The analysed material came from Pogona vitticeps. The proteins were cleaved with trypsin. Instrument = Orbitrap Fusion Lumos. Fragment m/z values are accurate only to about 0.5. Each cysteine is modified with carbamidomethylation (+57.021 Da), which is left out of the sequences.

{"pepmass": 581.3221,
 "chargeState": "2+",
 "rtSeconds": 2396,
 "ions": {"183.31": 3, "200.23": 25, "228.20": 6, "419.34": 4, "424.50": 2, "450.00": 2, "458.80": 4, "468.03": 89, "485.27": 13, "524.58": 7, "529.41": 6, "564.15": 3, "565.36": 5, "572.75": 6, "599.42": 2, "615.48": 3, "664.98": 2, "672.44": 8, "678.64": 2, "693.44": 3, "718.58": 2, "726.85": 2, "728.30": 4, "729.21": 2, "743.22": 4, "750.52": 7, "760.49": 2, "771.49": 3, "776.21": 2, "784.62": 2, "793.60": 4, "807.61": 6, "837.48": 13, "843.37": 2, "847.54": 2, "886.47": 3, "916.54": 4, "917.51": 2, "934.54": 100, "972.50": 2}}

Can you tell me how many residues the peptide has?
Length: 10 residues.

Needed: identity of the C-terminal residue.
R = arginine.

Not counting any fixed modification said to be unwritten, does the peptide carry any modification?
No modification to report.

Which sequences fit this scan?
NLPSGKNYLR
Estimated confidence: 99%

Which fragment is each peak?
  934.54 y8
  468.03 y8++
  200.23 a2
  837.48 y7
  485.27 b9-H2O++
  750.52 y6
  524.58 y9++
  228.20 b2
  565.36 y4
  419.34 y7++
  458.80 y8-H2O++
  916.54 y8-H2O